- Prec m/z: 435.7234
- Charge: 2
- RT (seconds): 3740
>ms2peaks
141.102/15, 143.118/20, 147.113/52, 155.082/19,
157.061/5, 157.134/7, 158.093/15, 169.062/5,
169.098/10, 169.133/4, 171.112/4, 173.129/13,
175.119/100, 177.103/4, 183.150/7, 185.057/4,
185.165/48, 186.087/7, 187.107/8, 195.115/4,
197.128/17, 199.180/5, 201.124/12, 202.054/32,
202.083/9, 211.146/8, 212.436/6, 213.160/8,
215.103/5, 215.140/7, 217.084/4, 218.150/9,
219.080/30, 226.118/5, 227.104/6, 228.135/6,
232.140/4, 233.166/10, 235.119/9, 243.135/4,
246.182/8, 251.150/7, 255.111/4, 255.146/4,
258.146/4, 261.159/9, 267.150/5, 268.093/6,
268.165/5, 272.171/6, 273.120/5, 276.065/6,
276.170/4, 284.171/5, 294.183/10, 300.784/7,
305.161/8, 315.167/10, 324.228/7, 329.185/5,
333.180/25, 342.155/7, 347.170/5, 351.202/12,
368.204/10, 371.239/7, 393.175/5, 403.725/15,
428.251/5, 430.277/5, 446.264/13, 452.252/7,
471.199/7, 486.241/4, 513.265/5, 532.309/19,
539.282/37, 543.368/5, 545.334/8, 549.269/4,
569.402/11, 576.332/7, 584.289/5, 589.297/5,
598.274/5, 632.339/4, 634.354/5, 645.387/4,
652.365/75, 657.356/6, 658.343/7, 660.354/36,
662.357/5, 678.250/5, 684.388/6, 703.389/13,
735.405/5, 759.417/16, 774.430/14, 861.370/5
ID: AM(ox)LSTGFK (prob. 0.99)
Chemical formula: C38H63N9O12S | Theoretical neutral mass: 869.4317 Da | Explained intensity: 26% | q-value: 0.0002 | Neutral mass: 869.432 Da | Residues whose order the peaks leave open: A1-M2
Fragment assignments: 147.113 y1+ | 155.082 b2-CH4SO+ | 219.080 b2+ | 268.165 b3-CH4SO+ | 276.170 y2-H2O+ | 294.183 y2+ | 351.202 y3+ | 393.175 STGF internal | 403.725 parent-CH4SO++ | 452.252 y4+ | 513.265 b6-CH4SO+ | 539.282 y5+ | 634.354 y6-H2O+ | 652.365 y6+ | 735.405 y7-CH4SO+

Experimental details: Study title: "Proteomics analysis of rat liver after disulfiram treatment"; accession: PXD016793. The sample originates from Rattus norvegicus. Conditions of this sample: strain: Sprague-Dawley; material: liver; treatment: disulfiram; dose: 100 mg/kg body weight; medium: standard diet; time: 12 weeks. Enzymatic digestion was performed using trypsin. MS2 spectra: HCD, acquired on Q Exactive.